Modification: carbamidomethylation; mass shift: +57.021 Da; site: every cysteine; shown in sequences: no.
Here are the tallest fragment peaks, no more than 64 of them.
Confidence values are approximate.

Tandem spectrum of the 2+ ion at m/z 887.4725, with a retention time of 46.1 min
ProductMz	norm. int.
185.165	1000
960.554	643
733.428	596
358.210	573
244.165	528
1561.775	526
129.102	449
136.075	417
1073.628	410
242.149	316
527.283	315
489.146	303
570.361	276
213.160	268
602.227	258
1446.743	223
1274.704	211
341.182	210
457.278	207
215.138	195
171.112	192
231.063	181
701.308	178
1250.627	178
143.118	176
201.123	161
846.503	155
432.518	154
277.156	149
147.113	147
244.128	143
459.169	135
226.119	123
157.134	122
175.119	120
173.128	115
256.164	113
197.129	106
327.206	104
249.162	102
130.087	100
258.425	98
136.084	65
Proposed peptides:
#1 VIDDEEINIYLVNPK (prob. 0.99)
Formula: C80H128N18O27; Theoretical neutral mass: 1772.9196 Da; Error: +6.1 ppm; Source protein: Beta sliding clamp (dnaN, B0MGR3); Observed mass: 1772.930 Da; Stretches of unproven order: V1-I2, D4-E6
Annotated peaks: 185.165 (a2), 960.554 (y8), 733.428 (y6), 358.210 (y3), 244.165 (y2), 1561.775 (y13), 129.102 (y1-H2O), 136.075 (imm Y), 1073.628 (y9), 489.146 (internal DDEE), 570.361 (y5), 213.160 (b2), 1446.743 (y12), 341.182 (y3-NH3), 457.278 (y4), 231.063 (internal DD), 701.308 (b6), 846.503 (y7), 277.156 (internal IY), 147.113 (y1), 327.206 (internal LVN), 249.162 (internal IY-CO), 130.087 (y1-NH3)

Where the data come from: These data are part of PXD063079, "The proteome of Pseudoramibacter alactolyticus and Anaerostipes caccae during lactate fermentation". Species listed for the study: Anaerostipes caccae and Pseudoramibacter alactolyticus. The proteins had been digested by trypsin. Acquired on Q Exactive with HCD.